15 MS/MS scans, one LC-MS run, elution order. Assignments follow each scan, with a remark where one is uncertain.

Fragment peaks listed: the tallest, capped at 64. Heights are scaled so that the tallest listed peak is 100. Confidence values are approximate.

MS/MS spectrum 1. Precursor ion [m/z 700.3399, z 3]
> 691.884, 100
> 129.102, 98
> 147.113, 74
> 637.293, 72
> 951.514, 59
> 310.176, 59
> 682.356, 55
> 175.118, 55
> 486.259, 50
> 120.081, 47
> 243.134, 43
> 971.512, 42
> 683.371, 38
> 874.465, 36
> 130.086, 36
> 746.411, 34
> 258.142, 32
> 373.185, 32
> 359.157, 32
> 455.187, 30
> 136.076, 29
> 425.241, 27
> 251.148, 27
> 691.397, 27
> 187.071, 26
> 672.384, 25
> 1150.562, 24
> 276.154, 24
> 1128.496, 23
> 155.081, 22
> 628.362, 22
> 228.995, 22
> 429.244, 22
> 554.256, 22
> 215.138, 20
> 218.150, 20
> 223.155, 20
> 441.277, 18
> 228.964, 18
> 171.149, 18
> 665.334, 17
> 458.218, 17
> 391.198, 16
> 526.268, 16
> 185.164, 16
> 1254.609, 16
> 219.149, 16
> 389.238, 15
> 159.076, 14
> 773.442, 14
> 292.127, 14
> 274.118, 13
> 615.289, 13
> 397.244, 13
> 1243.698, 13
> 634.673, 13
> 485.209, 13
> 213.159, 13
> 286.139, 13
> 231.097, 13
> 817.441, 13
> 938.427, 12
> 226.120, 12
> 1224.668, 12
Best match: GEVFAAHAN(+0.98)TEPGAGSDVAGIK (confidence 80%)
Ions assigned: 147.113 y1; 746.411 y8; 817.441 y9; 874.465 y10; 971.512 y11; 486.259 y11^2; 187.071 b2; 286.139 b3; 1128.496 b11; 129.102 y1-18; 130.086 y1-17; 159.076 a2; 258.142 a3; 226.120 int PGA; 359.157 int GSDV; 120.081 F immonium

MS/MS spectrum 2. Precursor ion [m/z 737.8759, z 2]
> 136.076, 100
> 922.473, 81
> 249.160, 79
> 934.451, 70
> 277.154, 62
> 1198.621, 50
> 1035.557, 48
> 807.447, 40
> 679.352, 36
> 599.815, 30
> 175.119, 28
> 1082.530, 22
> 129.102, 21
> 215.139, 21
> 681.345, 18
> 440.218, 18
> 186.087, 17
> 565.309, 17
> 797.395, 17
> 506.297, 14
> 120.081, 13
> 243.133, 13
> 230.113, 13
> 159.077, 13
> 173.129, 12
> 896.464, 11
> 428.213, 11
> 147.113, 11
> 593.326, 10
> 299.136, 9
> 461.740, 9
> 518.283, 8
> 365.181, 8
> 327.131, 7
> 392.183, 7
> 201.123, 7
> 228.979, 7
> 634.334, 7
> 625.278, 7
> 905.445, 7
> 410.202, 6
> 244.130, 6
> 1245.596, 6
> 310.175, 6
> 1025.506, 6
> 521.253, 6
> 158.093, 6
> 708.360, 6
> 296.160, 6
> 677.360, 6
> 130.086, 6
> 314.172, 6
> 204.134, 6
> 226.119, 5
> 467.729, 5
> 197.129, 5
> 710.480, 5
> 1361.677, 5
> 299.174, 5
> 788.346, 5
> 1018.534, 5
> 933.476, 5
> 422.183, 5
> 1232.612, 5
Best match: ELANIPQ(+0.98)DSPVYK (confidence 98%)
Modifications: deamidation on Q7
Elemental formula: C66H103N15O23
Error: +1.4 ppm
Order not shown by the fragments: E1-L2, P6-Q7, P10-V11
Ions assigned: 147.113 y1; 310.175 y2; 506.297 y4; 593.326 y5; 708.360 y6; 934.451 y8; 467.729 y8^2; 1232.612 y11; 243.133 b2; 314.172 b3; 428.213 b4; 129.102 y1-18; 130.086 y1-17; 296.160 b3-18; 410.202 b4-18; 215.139 a2; 625.278 int PQ(+0.98)DSPV; 136.076 Y immonium

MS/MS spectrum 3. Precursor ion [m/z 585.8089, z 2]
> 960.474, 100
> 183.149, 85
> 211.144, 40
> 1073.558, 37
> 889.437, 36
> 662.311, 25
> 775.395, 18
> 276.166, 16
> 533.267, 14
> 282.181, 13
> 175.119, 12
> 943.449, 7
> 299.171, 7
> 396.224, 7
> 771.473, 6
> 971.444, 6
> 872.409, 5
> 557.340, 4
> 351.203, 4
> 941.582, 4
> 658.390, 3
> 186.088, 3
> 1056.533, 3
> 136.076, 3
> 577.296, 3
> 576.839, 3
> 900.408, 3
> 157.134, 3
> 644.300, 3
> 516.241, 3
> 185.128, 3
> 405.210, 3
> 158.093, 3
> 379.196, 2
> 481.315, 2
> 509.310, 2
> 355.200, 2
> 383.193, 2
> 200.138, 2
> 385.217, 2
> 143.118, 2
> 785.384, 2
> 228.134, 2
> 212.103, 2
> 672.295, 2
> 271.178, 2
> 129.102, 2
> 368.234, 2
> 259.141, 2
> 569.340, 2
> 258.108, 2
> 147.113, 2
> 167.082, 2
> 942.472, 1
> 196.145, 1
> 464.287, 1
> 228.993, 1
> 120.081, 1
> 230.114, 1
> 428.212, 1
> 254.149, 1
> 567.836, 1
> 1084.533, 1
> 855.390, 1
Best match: PLANLEQETR (confidence 99%)
Modifications: none
Elemental formula: C49H83N15O18
Error: -0.7 ppm
Order not shown by the fragments: none
Ions assigned: 175.119 y1; 276.166 y2; 405.210 y3; 533.267 y4; 662.311 y5; 775.395 y6; 889.437 y7; 960.474 y8; 1073.558 y9; 211.144 b2; 282.181 b3; 396.224 b4; 509.310 b5; 158.093 y1-17; 259.141 y2-17; 516.241 y4-17; 644.300 y5-18; 872.409 y7-17; 942.472 y8-18; 943.449 y8-17; 1056.533 y9-17; 379.196 b4-17; 183.149 a2; 481.315 a5; 577.296 precursor-17^2; 157.134 int LA-28; 185.128 int LA; 186.088 int AN; 200.138 int NL-28; 228.134 int NL; 230.114 int EQ-28; 258.108 int EQ; 299.171 int LAN; 428.212 int ANLE

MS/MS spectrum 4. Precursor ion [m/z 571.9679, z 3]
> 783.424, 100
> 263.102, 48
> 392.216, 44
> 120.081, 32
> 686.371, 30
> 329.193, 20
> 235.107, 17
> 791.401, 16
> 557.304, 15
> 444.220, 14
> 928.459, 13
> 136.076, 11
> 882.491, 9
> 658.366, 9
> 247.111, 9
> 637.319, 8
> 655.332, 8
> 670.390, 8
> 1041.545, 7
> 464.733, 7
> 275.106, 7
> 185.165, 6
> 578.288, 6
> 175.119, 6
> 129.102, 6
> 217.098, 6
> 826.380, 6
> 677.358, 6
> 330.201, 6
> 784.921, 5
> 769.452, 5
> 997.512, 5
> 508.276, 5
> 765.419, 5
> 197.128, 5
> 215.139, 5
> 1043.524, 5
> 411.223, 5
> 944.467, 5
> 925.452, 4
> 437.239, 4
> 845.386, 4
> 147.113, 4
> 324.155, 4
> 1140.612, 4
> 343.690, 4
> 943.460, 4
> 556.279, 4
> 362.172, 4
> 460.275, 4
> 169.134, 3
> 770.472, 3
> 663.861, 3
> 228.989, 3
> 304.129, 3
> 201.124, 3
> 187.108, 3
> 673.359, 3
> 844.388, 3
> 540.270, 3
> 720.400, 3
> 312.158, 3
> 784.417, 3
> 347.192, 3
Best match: ME(+14.02)ISVVLHNVTSSQR (confidence 80%)
Ions assigned: 175.119 y1; 578.288 y5; 677.358 y6; 791.401 y7; 928.459 y8; 464.733 y8^2; 1041.545 y9; 1140.612 y10; 663.861 y12^2; 720.400 y13^2; 275.106 b2; 673.359 b6; 783.424 y14-17^2; 556.279 b5-18; 247.111 a2

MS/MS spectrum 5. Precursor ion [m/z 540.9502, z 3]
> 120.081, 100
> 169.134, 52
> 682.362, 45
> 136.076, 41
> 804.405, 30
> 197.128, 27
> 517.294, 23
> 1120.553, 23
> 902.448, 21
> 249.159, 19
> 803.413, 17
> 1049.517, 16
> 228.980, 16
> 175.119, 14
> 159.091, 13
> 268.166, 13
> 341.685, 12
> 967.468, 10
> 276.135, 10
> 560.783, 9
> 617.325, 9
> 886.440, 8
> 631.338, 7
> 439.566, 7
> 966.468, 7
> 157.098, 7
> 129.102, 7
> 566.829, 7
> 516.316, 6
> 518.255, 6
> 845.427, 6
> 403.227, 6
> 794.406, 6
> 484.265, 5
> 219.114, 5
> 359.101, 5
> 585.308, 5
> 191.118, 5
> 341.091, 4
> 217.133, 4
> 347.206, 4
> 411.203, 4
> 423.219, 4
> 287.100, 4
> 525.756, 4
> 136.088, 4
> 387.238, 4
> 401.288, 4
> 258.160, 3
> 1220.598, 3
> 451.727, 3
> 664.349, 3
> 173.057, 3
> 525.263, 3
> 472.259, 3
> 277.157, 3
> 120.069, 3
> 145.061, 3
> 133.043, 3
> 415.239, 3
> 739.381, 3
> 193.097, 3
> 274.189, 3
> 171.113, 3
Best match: VGFPVAFGYPTHTAR as its M+1 isotope (confidence 99%)
Modifications: none
Elemental formula: C77H110N20O19
Order not shown by the fragments: V1-G2, P4-V5, T13-A14
Ions assigned: 175.119 y1; 347.206 y3; 484.265 y4; 585.308 y5; 682.362 y6; 341.685 y6^2; 845.427 y7; 423.219 y7^2; 902.448 y8; 451.727 y8^2; 1049.517 y9; 525.263 y9^2; 1120.553 y10; 560.783 y10^2; 439.566 y12^3; 157.098 b2; 664.349 y6-18; 129.102 a2; 169.134 int PV-28; 171.113 int VA; 191.118 int AF-28; 197.128 int PV; 219.114 int AF; 268.166 int PVA; 276.135 int AFG; 472.259 int PVAFG; 120.081 F immonium; 136.076 Y immonium

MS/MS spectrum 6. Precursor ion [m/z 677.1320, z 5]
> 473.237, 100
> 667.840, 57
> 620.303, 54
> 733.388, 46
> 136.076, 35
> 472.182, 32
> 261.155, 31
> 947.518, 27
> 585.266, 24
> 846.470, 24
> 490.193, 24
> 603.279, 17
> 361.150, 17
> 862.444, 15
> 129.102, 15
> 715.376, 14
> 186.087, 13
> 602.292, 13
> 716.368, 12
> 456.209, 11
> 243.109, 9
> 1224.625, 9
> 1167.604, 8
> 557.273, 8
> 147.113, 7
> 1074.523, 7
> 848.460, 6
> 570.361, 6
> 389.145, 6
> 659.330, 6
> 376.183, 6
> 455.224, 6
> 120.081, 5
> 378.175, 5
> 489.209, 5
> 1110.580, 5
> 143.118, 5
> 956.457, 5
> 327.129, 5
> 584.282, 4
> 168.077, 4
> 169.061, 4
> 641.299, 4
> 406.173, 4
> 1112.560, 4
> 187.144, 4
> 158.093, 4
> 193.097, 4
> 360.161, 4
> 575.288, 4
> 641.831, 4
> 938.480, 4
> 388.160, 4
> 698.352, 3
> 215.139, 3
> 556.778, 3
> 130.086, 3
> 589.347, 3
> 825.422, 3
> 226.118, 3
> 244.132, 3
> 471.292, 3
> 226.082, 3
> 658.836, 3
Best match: AK(+14.02)GSLVYDVDGKEYIDM(+15.99)NAGIGVMALGHGNEK (confidence 35%)
Ions assigned: 147.113 y1; 584.282 y5; 641.299 y6; 825.422 y8; 956.457 y9; 1112.560 y11; 556.778 y11^2; 641.831 y13^2; 471.292 b5; 570.361 b6; 848.460 b8; 947.518 b9; 129.102 y1-18; 130.086 y1-17; 136.076 Y immonium

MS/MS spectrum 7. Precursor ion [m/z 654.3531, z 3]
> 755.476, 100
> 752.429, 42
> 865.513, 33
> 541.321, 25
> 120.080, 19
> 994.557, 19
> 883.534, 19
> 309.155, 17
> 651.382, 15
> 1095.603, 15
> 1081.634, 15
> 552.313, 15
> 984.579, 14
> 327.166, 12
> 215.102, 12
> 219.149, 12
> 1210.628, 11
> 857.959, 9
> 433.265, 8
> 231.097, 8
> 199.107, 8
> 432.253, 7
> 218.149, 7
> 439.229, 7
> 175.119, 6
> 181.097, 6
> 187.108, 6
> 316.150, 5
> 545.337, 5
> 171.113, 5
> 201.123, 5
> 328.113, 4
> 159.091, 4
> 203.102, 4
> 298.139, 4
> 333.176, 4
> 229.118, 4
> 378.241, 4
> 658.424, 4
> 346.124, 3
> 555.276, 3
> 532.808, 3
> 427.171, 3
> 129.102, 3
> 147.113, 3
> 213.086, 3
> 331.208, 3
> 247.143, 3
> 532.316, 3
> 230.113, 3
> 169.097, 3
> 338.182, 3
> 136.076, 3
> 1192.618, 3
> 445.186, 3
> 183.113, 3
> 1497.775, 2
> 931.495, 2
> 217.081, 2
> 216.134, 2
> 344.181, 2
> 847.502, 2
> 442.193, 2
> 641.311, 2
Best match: VFSGTIRPGSEVWLVN(+0.98)AK (confidence 90%)
Modifications: deamidation on N16
Elemental formula: C90H141N23O26
Error: -2.2 ppm
Order not shown by the fragments: S3-V15
Ions assigned: 147.113 y1; 218.149 y2; 333.176 y3; 857.959 y16^2; 931.495 y17^2; 247.143 b2; 129.102 y1-18; 201.123 y2-17; 316.150 y3-17; 219.149 a2; 120.080 F immonium; 159.091 W immonium

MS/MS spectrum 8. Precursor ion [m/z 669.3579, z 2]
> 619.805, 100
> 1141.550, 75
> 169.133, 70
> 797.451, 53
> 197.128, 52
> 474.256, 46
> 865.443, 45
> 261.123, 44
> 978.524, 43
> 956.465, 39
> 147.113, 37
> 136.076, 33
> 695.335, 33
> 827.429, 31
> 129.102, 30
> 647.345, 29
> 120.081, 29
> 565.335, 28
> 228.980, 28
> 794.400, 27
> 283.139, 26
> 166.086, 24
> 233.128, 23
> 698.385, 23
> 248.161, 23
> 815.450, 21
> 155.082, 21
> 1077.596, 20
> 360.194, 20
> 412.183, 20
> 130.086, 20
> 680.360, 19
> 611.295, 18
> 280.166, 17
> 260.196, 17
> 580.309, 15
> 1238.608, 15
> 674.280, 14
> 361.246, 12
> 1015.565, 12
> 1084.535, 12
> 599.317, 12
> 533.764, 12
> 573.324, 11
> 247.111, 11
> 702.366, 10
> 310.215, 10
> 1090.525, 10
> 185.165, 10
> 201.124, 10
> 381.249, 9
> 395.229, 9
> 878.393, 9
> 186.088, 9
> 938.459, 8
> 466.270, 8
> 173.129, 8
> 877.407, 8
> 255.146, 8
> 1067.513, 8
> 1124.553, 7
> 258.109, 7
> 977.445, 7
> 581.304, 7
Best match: YPVIAVN(+0.98)NAFTK (confidence 85%) / YPVIAVNN(+0.98)AFTK (confidence 10%)
Too few site-determining ions to place the modification firmly.
Modifications: deamidation on N7
Elemental formula: C63H96N14O18
Error: -1.1 ppm
Order not shown by the fragments: Y1-P2
Ions assigned, assuming the first: 147.113 y1; 248.161 y2; 395.229 y3; 466.270 y4; 580.309 y5; 695.335 y6; 794.400 y7; 865.443 y8; 978.524 y9; 1077.596 y10; 261.123 b2; 360.194 b3; 129.102 y1-18; 130.086 y1-17; 233.128 a2; 310.215 int PVI; 381.249 int PVIA; 120.081 F immonium; 136.076 Y immonium

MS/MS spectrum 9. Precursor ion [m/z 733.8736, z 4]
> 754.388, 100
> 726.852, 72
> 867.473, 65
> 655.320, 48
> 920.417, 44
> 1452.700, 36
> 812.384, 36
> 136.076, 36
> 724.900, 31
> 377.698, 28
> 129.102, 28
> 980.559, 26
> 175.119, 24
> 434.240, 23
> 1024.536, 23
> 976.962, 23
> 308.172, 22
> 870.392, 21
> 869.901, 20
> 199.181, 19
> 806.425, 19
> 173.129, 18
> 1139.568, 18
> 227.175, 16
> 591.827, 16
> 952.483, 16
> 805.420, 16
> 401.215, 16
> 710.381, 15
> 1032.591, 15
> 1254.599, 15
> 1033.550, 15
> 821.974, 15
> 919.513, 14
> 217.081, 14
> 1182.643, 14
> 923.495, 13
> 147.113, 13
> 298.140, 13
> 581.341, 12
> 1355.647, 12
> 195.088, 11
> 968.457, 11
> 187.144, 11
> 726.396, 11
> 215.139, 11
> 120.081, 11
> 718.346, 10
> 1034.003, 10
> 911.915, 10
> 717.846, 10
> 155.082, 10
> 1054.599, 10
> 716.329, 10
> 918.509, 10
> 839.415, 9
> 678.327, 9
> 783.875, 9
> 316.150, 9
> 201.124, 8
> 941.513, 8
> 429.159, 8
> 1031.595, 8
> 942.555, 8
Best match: HGIPSYVILLTDGNPTDDTNVETYK(+14.02)R (confidence 85%)
Modifications: methylation on K25
Elemental formula: C129H202N34O44
Error: +1.3 ppm
Order not shown by the fragments: H1-G2, P4-Y6, N20-V21, T23-K25
Ions assigned: 175.119 y1; 581.341 y4; 710.381 y5; 923.495 y7; 1024.536 y8; 1139.568 y9; 1254.599 y10; 1355.647 y11; 678.327 y11^2; 1452.700 y12; 726.852 y12^2; 783.875 y13^2; 812.384 y14^2; 869.901 y15^2; 920.417 y16^2; 976.962 y17^2; 195.088 b2; 308.172 b3; 655.320 b6; 754.388 b7; 377.698 b7^2; 867.473 b8; 434.240 b8^2; 980.559 b9; 717.846 y12-18^2; 718.346 y12-17^2; 911.915 y16-17^2; 968.457 y17-17^2; 726.396 a7; 187.144 int LT-28; 199.181 int IL-28; 215.139 int LT; 217.081 int TD; 227.175 int IL; 429.159 int PTDD; 136.076 Y immonium

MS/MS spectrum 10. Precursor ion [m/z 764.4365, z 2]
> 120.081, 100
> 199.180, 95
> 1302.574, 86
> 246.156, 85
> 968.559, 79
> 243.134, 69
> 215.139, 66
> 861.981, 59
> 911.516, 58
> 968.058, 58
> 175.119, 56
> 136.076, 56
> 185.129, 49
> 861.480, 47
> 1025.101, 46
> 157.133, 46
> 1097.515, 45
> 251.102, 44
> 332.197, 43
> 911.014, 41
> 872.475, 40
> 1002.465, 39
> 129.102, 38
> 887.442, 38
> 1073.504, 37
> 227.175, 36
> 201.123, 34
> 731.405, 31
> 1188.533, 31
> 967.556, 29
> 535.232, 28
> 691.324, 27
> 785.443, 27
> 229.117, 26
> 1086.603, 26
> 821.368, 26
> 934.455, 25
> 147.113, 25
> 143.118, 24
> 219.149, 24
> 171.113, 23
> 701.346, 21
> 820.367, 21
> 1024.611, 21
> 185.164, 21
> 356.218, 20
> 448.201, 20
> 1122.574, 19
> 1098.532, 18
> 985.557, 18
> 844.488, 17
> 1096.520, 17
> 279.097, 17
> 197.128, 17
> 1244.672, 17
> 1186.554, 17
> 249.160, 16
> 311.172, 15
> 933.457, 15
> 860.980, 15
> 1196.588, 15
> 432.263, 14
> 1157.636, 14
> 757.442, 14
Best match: no reliable match

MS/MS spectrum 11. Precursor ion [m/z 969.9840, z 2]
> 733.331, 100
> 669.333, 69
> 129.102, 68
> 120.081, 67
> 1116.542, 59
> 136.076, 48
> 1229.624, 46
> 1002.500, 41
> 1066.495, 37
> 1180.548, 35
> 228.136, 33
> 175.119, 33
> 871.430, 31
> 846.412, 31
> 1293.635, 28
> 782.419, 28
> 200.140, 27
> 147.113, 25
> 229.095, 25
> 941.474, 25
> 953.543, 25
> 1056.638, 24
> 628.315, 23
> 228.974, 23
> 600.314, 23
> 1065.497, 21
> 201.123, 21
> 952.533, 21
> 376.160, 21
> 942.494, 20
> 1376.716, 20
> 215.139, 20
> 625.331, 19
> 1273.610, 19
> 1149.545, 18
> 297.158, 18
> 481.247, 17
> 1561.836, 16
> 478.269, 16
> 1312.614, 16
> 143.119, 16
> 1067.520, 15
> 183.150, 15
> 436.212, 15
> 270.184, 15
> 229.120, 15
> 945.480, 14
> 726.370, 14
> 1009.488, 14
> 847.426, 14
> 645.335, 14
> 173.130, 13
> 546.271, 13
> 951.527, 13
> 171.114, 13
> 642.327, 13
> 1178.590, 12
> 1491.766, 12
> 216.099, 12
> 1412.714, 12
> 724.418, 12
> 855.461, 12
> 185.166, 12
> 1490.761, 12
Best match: VGINNFLNGYLPAENM(+15.99)R as its M+1 isotope (confidence 95%)
Modifications: oxidation on M16
Elemental formula: C85H132N24O26S
Order not shown by the fragments: V1-I3, N4-F6, P12-M16
Ions assigned: 175.119 y1; 733.331 y6; 846.412 y7; 1009.488 y8; 1066.495 y9; 1180.548 y10; 1293.635 y11; 270.184 b3; 645.335 b6; 669.333 y6-64; 782.419 y7-64; 945.480 y8-64; 1002.500 y9-64; 1116.542 y10-64; 1229.624 y11-64; 481.247 b5-17; 628.315 b6-17; 129.102 a2; 376.160 int NNF; 120.081 F immonium; 136.076 Y immonium

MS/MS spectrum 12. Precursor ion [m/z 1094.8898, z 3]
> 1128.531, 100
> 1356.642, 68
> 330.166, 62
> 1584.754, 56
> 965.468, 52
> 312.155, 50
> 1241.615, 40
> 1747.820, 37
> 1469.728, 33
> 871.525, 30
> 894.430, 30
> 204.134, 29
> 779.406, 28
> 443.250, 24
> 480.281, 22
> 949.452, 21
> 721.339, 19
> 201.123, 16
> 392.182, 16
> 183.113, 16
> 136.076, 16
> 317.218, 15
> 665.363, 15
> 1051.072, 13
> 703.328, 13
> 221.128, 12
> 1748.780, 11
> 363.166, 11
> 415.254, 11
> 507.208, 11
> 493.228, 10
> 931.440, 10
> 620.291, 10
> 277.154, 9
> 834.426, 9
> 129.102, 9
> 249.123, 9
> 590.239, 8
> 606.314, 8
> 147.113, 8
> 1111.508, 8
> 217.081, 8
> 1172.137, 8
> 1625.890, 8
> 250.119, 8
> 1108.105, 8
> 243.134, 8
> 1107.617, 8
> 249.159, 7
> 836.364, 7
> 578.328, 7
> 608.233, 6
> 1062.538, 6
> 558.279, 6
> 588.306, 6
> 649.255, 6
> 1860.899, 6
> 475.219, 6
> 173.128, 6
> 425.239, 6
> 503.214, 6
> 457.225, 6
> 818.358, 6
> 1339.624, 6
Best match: unidentified

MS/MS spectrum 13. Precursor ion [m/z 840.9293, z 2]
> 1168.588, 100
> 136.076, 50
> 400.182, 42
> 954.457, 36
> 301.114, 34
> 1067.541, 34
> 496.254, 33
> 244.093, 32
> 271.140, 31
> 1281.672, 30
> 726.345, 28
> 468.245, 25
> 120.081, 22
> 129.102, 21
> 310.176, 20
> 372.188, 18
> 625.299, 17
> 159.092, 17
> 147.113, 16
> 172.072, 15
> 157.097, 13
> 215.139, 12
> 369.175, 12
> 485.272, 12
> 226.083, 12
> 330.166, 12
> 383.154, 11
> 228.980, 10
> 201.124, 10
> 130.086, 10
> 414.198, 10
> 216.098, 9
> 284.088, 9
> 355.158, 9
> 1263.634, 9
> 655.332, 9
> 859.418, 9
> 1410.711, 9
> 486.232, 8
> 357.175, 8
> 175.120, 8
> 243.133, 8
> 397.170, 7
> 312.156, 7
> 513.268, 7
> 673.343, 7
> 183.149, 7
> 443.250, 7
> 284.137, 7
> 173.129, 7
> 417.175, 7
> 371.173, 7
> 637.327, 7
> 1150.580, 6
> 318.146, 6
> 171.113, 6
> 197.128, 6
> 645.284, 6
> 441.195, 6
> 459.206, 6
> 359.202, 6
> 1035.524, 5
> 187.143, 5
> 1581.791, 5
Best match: none found

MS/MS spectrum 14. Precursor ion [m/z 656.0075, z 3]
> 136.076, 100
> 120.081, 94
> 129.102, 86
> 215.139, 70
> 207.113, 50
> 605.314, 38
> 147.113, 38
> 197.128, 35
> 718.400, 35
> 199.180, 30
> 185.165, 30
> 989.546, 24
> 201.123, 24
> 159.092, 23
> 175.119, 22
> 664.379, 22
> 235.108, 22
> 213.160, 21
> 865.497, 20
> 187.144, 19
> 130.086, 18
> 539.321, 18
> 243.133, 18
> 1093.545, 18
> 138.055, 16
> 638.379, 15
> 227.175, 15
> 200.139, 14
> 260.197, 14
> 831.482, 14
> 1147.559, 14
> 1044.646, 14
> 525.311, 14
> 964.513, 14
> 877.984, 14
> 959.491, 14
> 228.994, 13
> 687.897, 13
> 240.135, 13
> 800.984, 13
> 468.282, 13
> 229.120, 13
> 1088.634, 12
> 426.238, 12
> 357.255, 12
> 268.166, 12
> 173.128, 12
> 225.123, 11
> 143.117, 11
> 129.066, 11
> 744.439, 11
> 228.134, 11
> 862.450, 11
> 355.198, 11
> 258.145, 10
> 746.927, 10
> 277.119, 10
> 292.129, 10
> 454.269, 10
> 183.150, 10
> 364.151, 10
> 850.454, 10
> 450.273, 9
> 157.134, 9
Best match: EIDDFEKVSALLSEELK as its M+1 isotope (confidence 99%)
Modifications: none
Elemental formula: C87H141N19O32
Order not shown by the fragments: E1-I2, F5-K7, S9-A10, S13-E15
Ions assigned: 147.113 y1; 260.197 y2; 605.314 y5; 718.400 y6; 831.482 y7; 989.546 y9; 1088.634 y10; 746.927 y13^2; 243.133 b2; 129.102 y1-18; 130.086 y1-17; 664.379 y12-18^2; 225.123 b2-18; 215.139 a2; 240.135 int VSA-18; 258.145 int VSA; 120.081 F immonium

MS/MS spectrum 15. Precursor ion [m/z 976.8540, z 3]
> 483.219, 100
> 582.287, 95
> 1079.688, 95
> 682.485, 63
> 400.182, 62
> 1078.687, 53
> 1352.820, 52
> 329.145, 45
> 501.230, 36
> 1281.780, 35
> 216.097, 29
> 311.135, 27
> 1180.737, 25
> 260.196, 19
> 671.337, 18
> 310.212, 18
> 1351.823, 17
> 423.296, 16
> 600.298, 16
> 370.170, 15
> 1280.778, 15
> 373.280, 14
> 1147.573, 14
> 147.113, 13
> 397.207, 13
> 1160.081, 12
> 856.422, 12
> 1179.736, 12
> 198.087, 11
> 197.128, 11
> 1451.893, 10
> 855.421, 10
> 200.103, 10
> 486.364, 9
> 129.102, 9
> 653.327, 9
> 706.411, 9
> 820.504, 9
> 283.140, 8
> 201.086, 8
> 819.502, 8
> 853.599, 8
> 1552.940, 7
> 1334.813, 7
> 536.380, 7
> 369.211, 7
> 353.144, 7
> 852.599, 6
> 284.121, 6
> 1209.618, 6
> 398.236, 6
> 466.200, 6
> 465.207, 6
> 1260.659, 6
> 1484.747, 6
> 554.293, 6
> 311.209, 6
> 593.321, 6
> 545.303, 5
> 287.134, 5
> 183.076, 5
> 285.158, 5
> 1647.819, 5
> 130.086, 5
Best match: LGVQLVGLSVDSIYSHIAW(+15.99)LTDIEQR (confidence 35%)
Ions assigned: 545.303 y4; 1147.573 y9; 1260.659 y10; 1484.747 y12; 1647.819 y13; 1160.081 y20^2; 1209.618 y21^2; 398.236 b4

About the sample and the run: Peptides were generated by digestion with trypsin. The fragmentation method was HCD, and the measurements were made on Orbitrap Exploris 480.